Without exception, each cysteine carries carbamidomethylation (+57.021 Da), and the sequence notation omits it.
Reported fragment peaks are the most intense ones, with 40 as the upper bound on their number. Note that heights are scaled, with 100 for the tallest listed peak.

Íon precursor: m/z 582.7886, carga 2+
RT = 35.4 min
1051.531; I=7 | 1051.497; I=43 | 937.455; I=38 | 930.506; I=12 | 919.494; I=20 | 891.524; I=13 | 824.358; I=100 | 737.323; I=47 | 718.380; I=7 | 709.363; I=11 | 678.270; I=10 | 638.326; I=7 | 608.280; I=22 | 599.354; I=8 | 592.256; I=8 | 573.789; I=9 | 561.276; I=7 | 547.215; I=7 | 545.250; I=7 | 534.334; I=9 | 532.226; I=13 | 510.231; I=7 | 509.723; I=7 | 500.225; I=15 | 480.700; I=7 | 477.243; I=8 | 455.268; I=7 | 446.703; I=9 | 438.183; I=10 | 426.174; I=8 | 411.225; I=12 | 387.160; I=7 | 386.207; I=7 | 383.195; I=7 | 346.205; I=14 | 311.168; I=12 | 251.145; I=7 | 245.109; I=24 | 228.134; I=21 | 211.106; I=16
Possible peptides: {"LNLSQ(deam)MMAQK": 0.99}
Modified residues: deamidation on Q5; Elemental formula: C48H85N13O16S2; Calculated monoisotopic mass: 1163.5679 Da; Precursor mass error: -4.5 ppm; Bonds covered: 7 of 9; Protein: Dihydrolipoyl dehydrogenase (CCNA_00346, A0A0H3C3C8); Protein positions: 79-88; Protein's organism: Caulobacter vibrioides
Ion assignments:
| m/z | ion |
|---|---|
| 211.106 | b2-NH3 |
| 228.134 | b2 |
| 346.205 | y3 |
| 411.225 | b4-NH3 |
| 477.243 | y4 |
| 573.789 | parent-H2O++ |
| 608.280 | y5 |
| 737.323 | y6 |
| 824.358 | y7 |
| 937.455 | y8 |
| 1051.497 | y9 |

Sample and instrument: Species: Caulobacter vibrioides NA1000. Sample conditions: strain: NA1000; medium: PYE. The proteins were cleaved with trypsin. Instrument | timsTOF Pro.